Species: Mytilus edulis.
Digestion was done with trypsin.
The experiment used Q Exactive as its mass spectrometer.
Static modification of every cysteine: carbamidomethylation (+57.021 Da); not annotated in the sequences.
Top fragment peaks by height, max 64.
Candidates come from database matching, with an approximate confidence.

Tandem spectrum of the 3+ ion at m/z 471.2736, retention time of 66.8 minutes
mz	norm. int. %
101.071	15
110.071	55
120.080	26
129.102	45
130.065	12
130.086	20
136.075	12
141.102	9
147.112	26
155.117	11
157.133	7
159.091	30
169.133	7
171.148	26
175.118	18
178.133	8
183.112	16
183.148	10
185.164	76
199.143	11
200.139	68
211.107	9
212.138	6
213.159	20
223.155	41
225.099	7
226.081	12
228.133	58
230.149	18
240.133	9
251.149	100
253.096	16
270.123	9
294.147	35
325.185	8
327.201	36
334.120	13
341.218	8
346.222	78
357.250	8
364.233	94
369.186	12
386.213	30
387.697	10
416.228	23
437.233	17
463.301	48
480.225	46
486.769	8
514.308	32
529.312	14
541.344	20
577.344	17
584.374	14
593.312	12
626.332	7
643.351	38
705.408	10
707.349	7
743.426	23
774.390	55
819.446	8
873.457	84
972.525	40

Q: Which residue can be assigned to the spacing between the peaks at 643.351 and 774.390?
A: The distance between the peaks is 131.039, which fits the residue mass of methionine (M), 131.040.

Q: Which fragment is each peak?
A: 175.118 = y1, 185.164 = a2, 213.159 = b2, 327.201 = b3, 341.218 = int(INL), 369.186 = y3-NH3, 386.213 = y3, 387.697 = y6²⁺, 437.233 = y7²⁺, 486.769 = y8²⁺, 514.308 = y4, 643.351 = y5, 774.390 = y6, 873.457 = y7, 972.525 = y8

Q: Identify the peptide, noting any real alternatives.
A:
- VINLVVMEKPNR (high)
Likely also present: HLIVNQNIWM(+15.99)K/3 at m/z 471.25, with 147.112 = y1, 251.149 = b2, 294.147 = y2, 364.233 = b3, 463.301 = b4, 480.225 = y3, 577.344 = b5, 593.312 = y4, 707.349 = y5, 819.446 = b7